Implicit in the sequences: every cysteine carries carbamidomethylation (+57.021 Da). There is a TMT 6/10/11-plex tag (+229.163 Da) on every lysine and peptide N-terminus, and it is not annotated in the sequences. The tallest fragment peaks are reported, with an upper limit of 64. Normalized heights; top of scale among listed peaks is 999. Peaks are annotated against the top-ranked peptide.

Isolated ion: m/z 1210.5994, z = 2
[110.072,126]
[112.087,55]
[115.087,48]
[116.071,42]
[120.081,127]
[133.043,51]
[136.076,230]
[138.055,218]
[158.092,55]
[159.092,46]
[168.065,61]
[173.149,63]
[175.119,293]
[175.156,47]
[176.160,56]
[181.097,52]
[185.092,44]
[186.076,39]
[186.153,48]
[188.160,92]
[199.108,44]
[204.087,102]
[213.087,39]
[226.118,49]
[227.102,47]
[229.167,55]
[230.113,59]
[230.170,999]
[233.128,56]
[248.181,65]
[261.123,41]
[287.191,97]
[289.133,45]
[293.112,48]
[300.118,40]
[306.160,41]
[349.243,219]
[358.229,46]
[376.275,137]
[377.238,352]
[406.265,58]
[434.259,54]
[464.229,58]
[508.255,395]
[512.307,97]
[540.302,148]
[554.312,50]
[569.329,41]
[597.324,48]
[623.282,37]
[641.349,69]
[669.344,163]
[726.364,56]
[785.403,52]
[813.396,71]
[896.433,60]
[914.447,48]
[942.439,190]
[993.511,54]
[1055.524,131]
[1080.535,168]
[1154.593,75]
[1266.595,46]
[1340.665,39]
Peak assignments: 112.087 [imm(R-NH3)]; 120.081 [imm(F)]; 136.076 [imm(Y)]; 158.092 [y1-NH3]; 175.119 [y1]; 230.170 [whole tag]; 289.133 [y2-NH3]; 293.112 [internal-YE]; 306.160 [y2]; 349.243 [a1]; 377.238 [b1]; 508.255 [y4]; 512.307 [a2]; 540.302 [b2]; 623.282 [y5]; 641.349 [a3]; 669.344 [b3]; 726.364 [b4]; 785.403 [a5]; 813.396 [b5]; 914.447 [a6]; 942.439 [b6]; 993.511 [y9]; 1055.524 [b7]; 1080.535 [y10]; 1154.593 [b8]; 1266.595 [y12]; 1340.665 [b10]
Candidate: FYEGSELVADSGVTIDTTMR (confidence 99%)
Modified residues: only the fixed ones
Matched intensity: 65%
Backbone bonds with an ion: 14 of 19
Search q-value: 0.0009
Source protein: Thrombospondin-4 (THBS4, P35443)
Location: 898-917
Neutral mass: 2419.184 Da
Order not fixed by the main ion series: A9-D10, G12-I15

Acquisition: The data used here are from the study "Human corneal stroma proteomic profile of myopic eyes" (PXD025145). Material from Homo sapiens was analysed. Sample details: run type: fraction series; material: corneal stroma tissue (surgical lenticule); clinical group: myopia; tmt channels: low myopia (3 pools) and high myopia (3 pools); fraction: fraction 5. The protein sample was treated with trypsin for digestion. The peptide ions were fragmented by HCD; the mass spectrometer was Q Exactive.